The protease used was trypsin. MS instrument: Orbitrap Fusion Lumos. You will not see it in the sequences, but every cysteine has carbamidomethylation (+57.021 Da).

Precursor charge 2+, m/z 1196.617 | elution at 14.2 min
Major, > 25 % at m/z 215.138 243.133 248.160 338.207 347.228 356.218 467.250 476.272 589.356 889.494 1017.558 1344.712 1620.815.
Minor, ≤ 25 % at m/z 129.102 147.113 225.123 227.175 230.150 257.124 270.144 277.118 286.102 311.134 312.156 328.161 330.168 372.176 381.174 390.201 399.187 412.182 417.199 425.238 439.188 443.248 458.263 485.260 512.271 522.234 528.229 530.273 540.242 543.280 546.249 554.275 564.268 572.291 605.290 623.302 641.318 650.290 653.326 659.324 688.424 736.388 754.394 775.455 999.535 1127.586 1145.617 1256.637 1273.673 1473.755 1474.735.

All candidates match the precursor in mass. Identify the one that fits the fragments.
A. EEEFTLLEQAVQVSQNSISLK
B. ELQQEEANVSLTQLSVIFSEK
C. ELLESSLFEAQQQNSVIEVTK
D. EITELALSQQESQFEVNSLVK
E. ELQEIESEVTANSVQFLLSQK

Choice C, ELLESSLFEAQQQNSVIEVTK. b and y ions with a match: 2 for A, 2 for B, 19 for C, 2 for D and 2 for E.

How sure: high
Interpreted peaks: 243.133 b2, 589.356 y5, 476.272 y4, 248.160 y2, 215.138 a2, 1344.712 y12, 889.494 y8, 347.228 y3, 338.207 b3-H2O, 1620.815 y14, 356.218 b3, 1017.558 y9, 467.250 b4-H2O, 775.455 y7, 641.318 b6-H2O, 1273.673 y11, 1473.755 y13, 485.260 b4, 1145.617 y10, 312.156 LES-H2O internal, 330.168 LES internal, 1256.637 y11-NH3, 277.118 FE internal, 129.102 y1-H2O, 688.424 y6, 458.263 y4-H2O, 754.394 b7-H2O, 147.113 y1, 257.124 QQ internal, 659.324 b6, 227.175 LL internal, 417.199 LESS internal, 390.201 LFE internal, 572.291 b5, 225.123 b2-H2O, 230.150 y2-H2O, 443.248 LLES internal, 328.161 AQQ internal